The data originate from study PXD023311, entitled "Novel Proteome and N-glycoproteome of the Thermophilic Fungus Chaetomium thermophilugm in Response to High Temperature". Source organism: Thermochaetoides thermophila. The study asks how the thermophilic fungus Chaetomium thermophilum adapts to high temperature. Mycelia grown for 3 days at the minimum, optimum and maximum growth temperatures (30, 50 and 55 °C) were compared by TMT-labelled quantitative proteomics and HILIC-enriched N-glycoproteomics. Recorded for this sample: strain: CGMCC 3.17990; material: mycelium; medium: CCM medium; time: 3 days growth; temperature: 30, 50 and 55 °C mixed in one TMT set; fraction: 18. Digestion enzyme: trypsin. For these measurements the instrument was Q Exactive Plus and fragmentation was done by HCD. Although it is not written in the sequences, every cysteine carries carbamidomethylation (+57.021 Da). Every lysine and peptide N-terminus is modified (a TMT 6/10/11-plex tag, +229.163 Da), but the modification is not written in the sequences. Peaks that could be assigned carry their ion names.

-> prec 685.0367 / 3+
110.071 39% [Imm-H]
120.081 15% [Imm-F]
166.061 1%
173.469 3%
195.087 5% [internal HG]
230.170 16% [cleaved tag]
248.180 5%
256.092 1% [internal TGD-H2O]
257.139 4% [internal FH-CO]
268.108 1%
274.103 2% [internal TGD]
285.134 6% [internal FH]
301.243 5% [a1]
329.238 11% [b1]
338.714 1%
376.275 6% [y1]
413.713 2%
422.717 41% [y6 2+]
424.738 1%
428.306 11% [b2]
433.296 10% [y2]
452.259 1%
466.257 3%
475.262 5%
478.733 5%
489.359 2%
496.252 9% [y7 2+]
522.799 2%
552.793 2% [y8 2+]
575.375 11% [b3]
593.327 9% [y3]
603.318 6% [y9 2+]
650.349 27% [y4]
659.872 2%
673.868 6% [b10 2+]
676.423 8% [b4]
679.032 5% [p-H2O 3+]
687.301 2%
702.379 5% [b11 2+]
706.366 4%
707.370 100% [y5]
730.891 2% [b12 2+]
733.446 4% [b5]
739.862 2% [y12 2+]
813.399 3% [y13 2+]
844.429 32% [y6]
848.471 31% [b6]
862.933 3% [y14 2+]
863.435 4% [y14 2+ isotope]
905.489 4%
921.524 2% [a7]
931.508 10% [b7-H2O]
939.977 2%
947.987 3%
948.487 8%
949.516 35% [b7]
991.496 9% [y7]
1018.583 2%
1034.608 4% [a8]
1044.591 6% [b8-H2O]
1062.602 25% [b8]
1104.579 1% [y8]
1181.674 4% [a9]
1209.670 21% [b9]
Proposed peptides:
  VVFTGDTLFHGGCGK (confidence 99%)
Mods: only the fixed ones | Precursor error: +0.7 ppm | Intensity explained: 90% | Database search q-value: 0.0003 | Source protein: hydroxyacylglutathione hydrolase (CTHT_0066070, G0SGE8) | Neutral mass: 2052.088 Da | Stretches of unproven order: none